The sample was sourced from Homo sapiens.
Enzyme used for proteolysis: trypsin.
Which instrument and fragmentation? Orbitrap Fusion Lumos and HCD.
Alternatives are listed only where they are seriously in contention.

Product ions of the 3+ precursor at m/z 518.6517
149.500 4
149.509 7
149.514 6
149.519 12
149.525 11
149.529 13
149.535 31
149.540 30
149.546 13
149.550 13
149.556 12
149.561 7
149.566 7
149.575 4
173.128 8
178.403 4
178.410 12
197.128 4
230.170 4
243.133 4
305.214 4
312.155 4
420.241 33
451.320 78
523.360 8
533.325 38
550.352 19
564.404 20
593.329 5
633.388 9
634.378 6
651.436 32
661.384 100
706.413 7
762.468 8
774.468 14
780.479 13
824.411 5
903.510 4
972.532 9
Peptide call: [+304.2071]-DLQIESLK[+304.2071] (firm)
Calculated monoisotopic mass: 1552.9322 Da
Matched intensity: 59%
Cleavages seen: 7 of 7
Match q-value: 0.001
From protein: Huntingtin-interacting protein 1-related protein (HIP1R, O75146)
Location: 353-360
Species: Homo sapiens
Measured neutral mass: 1552.933 Da
Ion assignments:
149.500 4 unassigned
149.509 7 unassigned
149.514 6 unassigned
149.519 12 unassigned
149.525 11 unassigned
149.529 13 unassigned
149.535 31 unassigned
149.540 30 unassigned
149.546 13 unassigned
149.550 13 unassigned
149.556 12 unassigned
149.561 7 unassigned
149.566 7 unassigned
149.575 4 unassigned
173.128 8 unassigned
178.403 4 unassigned
178.410 12 unassigned
197.128 4 unassigned
230.170 4 unassigned
243.133 4 internal-IE
305.214 4 intact tag
312.155 4 unassigned
420.241 33 b1
451.320 78 y1
523.360 8 unassigned
533.325 38 b2
550.352 19 unassigned
564.404 20 y2
593.329 5 unassigned
633.388 9 a3
634.378 6 unassigned
651.436 32 y3
661.384 100 b3
706.413 7 unassigned
762.468 8 y4-H2O
774.468 14 b4
780.479 13 y4
824.411 5 unassigned
903.510 4 b5
972.532 9 b6-H2O